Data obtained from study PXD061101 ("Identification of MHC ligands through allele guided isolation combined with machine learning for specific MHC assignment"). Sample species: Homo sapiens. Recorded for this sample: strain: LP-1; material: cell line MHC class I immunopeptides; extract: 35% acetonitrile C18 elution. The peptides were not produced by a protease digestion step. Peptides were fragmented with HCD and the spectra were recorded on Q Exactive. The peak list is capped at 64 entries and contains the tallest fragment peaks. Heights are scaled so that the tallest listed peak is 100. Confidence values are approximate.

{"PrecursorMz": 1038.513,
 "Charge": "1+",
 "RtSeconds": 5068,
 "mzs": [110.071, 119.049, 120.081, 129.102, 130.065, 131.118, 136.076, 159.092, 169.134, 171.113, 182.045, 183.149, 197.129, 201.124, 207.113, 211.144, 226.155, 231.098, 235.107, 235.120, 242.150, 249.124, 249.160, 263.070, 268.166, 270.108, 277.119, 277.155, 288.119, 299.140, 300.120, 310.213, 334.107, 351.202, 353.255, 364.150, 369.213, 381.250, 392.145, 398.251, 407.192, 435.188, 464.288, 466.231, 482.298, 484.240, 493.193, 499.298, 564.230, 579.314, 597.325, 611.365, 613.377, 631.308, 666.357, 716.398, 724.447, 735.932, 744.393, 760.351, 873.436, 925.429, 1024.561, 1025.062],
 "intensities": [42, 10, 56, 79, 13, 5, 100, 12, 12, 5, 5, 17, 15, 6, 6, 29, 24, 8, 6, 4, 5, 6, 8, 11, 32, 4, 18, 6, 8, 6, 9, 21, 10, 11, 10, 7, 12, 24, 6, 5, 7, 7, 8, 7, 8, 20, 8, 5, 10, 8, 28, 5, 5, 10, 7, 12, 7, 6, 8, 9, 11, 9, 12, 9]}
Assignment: LPVATDFEF (confidence 0.99)
PTMs: none
Molecular formula: C50H71N9O15
Monoisotopic mass: 1037.5070 Da
Intensity explained: 43%
Backbone bonds with an ion: 8 of 8
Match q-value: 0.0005
Measured neutral mass: 1037.506 Da
Order not fixed by the main ion series: none
Fragment matches: 120.081 = imm. F, 183.149 = a2, 211.144 = b2, 268.166 = int(PVA), 270.108 = int(ATD-H2O), 277.119 = y2-H2O, 288.119 = int(ATD), 310.213 = b3, 353.255 = a4, 364.150 = int(TDF), 369.213 = int(PVAT), 381.250 = b4, 392.145 = int(DFE), 435.188 = int(ATDF), 464.288 = b5-H2O, 482.298 = b5, 484.240 = int(PVATD), 493.193 = int(TDFE), 579.314 = b6-H2O, 597.325 = b6, 631.308 = int(PVATDF), 716.398 = a7, 744.393 = b7, 873.436 = b8, 925.429 = y8